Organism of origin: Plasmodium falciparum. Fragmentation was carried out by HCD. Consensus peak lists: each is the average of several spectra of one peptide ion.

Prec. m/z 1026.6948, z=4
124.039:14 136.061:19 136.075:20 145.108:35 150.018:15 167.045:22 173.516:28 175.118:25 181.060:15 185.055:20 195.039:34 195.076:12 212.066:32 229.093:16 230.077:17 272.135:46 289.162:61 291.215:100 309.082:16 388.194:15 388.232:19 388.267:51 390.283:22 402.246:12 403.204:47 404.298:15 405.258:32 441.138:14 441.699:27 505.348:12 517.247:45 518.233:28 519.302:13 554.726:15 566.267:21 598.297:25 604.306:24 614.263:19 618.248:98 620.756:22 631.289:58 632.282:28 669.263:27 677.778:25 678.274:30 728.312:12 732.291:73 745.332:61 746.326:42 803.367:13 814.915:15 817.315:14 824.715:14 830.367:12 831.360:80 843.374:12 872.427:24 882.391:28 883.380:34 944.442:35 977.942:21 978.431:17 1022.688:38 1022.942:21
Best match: [iTRAQ4plex]-ENDDNVLFQHK[iTRAQ4plex]DNENNQEYDNNEDHNNNNNR
Match confidence: 99%
Modifications: an iTRAQ 4-plex tag on the N-terminus and an iTRAQ 4-plex tag on K11; Formula: C159[13C]6H243N55[15N]2O67; Calculated monoisotopic mass: 4102.7502 Da; Explained intensity: 59%; Residues whose order the peaks leave open: E1-N2, F8-K11, N13-E18, Y19-D20, N22-D24
Peak identities:
136.08: immonium Y
145.11: intact tag
175.12: y1
229.09: int NN
230.08: int ND
272.14: y2-NH3
289.16: y2
388.19: b2
388.23: int K[iTRAQ4plex]D
403.20: y3
441.70: y7^2
517.25: y4
554.73: y9-H2O^2
614.26: y5-NH3
618.25: b4
620.76: y10^2
631.29: y5
632.28: y5 iso1
669.26: y11-NH3^2
677.78: y11^2
678.27: y11^2 iso1
728.31: y6-NH3
732.29: b5
745.33: y6
746.33: y6 iso1
803.37: a6
814.92: b11^2
824.72: b18^3
831.36: b6
872.43: b12^2
882.39: y7
944.44: b7